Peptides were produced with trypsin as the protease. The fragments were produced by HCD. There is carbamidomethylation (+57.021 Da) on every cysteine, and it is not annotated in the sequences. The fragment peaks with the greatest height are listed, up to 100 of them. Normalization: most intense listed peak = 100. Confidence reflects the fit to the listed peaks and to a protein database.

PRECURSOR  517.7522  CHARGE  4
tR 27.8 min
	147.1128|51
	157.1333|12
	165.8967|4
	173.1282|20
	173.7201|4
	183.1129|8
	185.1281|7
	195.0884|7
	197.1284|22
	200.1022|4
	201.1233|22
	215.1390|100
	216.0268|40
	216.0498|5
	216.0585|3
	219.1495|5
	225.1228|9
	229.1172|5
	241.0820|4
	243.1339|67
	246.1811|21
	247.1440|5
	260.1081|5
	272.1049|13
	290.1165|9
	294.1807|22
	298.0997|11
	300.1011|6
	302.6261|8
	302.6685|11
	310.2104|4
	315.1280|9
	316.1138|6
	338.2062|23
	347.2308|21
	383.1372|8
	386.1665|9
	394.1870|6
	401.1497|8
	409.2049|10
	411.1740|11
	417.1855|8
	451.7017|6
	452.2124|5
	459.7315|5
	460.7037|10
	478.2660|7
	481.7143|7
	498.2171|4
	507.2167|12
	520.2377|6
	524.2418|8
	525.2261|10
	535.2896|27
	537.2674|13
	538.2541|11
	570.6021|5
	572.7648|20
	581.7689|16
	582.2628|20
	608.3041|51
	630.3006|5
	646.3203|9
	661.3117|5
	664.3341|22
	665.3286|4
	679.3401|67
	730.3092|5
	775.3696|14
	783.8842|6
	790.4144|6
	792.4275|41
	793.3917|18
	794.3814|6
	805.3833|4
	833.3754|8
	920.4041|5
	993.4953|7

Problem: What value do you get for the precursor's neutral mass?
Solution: (m/z − 1.00728) × 4 = 2066.980 Da.

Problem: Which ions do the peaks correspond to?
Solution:
y(1) 147.1128
y(2) 246.1811
y(3) 347.2308
y(4) 478.2660
y(5) 535.2896
y(6) 664.3341
y(9) 993.4953
y(11)++ 630.3006
y(14)++ 783.8842
b(2) 243.1339
b(9)++ 538.2541
b(10)++ 581.7689
y(6)-H2O 646.3203
y(7)-H2O 775.3696
b(2)-H2O 225.1228
b(10)-H2O++ 572.7648
a(2) 215.1390
int. GMT-H2O 272.1049
int. GMT 290.1165
int. EEG 316.1138

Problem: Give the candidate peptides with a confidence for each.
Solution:
1) LEVCHLGHESLEEGMTVK (prob. 99%)
Another precursor seems to contribute: ELLAAQDFK (2+, m/z 517.78): y(2) 294.1807, y(3) 409.2049, y(4) 537.2674, y(5) 608.3041, y(6) 679.3401, y(7) 792.4275